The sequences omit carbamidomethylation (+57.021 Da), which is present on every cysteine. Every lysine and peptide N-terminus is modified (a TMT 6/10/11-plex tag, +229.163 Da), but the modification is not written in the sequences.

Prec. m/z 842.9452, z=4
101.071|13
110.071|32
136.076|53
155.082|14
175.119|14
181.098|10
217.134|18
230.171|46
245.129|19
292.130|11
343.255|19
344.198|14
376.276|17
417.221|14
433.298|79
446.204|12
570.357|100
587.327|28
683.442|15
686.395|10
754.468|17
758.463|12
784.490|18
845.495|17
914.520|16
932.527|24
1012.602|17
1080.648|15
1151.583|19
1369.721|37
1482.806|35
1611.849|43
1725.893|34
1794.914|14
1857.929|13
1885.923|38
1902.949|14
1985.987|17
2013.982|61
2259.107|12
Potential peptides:
* YATTGKCELENCQPFVVETLHGK: 0.99
Modified residues: only the fixed ones | Theoretical neutral mass: 3367.7513 Da | Mass error: +0.1 ppm | Share of listed intensity explained: 72% | From protein: Amidophosphoribosyltransferase (PPAT, Q06203) | Order not fixed by the main ion series: Y1-K6, C7-E8, P14-V16, V17-E18
Identified fragments:
y1: 376.28
y2: 433.30
y3: 570.36
y4: 683.44
y5: 784.49
y7: 1012.60
b6: 1080.65
b8: 1369.72
b9: 1482.81
b10: 1611.85
b11: 1725.89
b12: 1885.92
b13: 2013.98
a12: 1857.93
a13: 1985.99
int PF-CO: 217.13
int PF: 245.13
int PFV: 344.20
immonium Q: 101.07
immonium H: 110.07
immonium Y: 136.08
tag ion: 230.17

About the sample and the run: Biological source: Homo sapiens. Experimental condition: strain: iPSC line with NKX2-1 GFP and SFTPC tdTomato reporters; material: iPSC-derived alveolar epithelial type 2 cells; genotype: doxycycline-inducible KRAS G12D in AAVS1; extract: whole proteome; tmt mix: doxycycline vs vehicle. Enzyme used for proteolysis: trypsin. The measurements were made on Q Exactive HF-X. Fragment peaks have been charge-reduced to 1+ wherever their charge could be determined.